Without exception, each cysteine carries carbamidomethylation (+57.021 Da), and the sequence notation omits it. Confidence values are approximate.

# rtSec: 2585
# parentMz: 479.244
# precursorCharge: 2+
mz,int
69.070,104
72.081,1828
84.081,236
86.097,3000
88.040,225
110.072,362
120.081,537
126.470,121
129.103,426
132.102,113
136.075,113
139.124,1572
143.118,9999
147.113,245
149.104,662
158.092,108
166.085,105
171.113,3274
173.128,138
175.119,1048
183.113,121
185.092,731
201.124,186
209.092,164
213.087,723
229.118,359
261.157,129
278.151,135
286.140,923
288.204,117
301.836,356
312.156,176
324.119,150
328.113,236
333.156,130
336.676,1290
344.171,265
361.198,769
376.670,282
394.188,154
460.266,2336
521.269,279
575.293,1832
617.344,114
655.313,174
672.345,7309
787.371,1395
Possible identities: {"GIDPDVWR": "99%"}
Modifications: none; Monoisotopic mass: 956.4716 Da; From protein: methionine--tRNA ligase (SMACR_05195, A0A8S8ZUZ7); Residues: 392-399; Species: Sordaria macrospora; Neutral mass: 956.473 Da
Fragment ions:
imm(V) 72.081
imm(L/I) 86.097
imm(D) 88.040
a2 143.118
y1-NH3 158.092
b2 171.113
y1 175.119
int DP-CO 185.092
int ID-CO 201.124
int DP 213.087
int ID 229.118
b3 286.140
int PDV 312.156
int DPD 328.113
y5^2+ 336.676
y2-NH3 344.171
y2 361.198
y6^2+ 394.188
y3 460.266
y4 575.293
y5-NH3 655.313
y5 672.345
y6 787.371

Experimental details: Sample from Sordaria macrospora. Experimental condition: strain: R19027 (wild type); genotype: wild type; genome: PRJNA391581; material: mycelium; time: 7 days; medium: BMM liquid medium; method: trypsin digestion, pH 8. Digestion enzyme: trypsin.